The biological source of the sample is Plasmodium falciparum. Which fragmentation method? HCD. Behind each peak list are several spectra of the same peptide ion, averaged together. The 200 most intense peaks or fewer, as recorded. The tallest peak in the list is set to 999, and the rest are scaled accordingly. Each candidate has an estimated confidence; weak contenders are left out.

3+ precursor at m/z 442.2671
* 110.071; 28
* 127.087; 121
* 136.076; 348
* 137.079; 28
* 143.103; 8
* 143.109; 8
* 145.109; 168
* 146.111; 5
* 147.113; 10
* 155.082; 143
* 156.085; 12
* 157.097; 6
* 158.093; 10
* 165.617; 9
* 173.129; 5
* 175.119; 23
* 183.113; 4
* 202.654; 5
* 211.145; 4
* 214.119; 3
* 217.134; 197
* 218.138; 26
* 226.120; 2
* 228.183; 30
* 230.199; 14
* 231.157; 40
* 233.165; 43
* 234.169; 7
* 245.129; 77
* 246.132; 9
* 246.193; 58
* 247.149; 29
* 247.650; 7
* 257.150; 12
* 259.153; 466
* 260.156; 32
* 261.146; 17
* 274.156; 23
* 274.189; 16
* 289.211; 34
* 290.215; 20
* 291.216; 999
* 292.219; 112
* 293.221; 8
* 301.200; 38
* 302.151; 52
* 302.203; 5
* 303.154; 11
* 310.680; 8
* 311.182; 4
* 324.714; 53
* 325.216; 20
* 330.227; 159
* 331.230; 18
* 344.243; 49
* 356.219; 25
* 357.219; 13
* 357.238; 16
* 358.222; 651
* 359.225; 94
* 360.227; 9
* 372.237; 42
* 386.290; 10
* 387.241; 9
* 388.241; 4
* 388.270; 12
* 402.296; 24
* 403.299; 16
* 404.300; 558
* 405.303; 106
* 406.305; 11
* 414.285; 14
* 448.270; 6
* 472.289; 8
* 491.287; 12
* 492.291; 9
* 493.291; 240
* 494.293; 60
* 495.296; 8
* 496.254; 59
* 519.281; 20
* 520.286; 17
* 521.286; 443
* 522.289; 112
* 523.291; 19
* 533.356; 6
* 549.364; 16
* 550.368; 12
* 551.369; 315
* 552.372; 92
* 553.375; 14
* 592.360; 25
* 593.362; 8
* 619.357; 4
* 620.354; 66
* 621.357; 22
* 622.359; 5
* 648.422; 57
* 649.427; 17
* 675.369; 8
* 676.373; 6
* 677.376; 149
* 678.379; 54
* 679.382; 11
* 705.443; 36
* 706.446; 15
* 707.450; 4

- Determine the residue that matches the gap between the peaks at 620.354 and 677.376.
  The match is glycine (G): gap 57.022, residue mass 57.021.

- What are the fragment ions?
  291.216 = y1 +K(+144.10) | 404.300 = y2 +I | 202.654 = y2(2+) | 551.369 = y3 +F | 648.422 = y4 +P | 324.714 = y4(2+) | 705.443 = y5 +G | 356.219 = y8(3+) +VYV | 259.153 = b1 +(+144.10)-N | 358.222 = b2 +V | 521.286 = b3 +Y | 620.354 = b4 +V | 677.376 = b5 +G | 274.189 = y1-17 | 386.290 = y2-18 | 533.356 = y3-18 | 231.157 = a1 | 330.227 = a2 | 493.291 = a3 | 592.360 = a4 | 127.087 = int GP-28 | 155.082 = int GP | 157.097 = int VG | 217.134 = int PF-28 | 245.129 = int PF | 302.151 = int GPF | 136.076 = Imm-Y | 145.109 = intact tag | 137.079 = Imm-Y 13C | 146.111 = intact tag 13C | 156.085 = int GP 13C | 218.138 = int PF-28 13C | 246.132 = int PF 13C | 260.156 = b1 13C | 292.219 = y1 13C | 293.221 = y1 13C2 | 303.154 = int GPF 13C | 325.216 = y4(2+) 13C | 331.230 = a2 13C | 359.225 = b2 13C | 360.227 = b2 13C2 | 405.303 = y2 13C | 406.305 = y2 13C2 | 494.293 = a3 13C | 495.296 = a3 13C2 | 522.289 = b3 13C | 523.291 = b3 13C2 | 552.372 = y3 13C | 553.375 = y3 13C2 | 593.362 = a4 13C | 621.357 = b4 13C | 622.359 = b4 13C2 | 649.427 = y4 13C | 678.379 = b5 13C | 679.382 = b5 13C2 | 706.446 = y5 13C | 707.450 = y5 13C2

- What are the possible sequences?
  (+144.10)-NVYVGPFIK(+144.10)
Confidence: very strong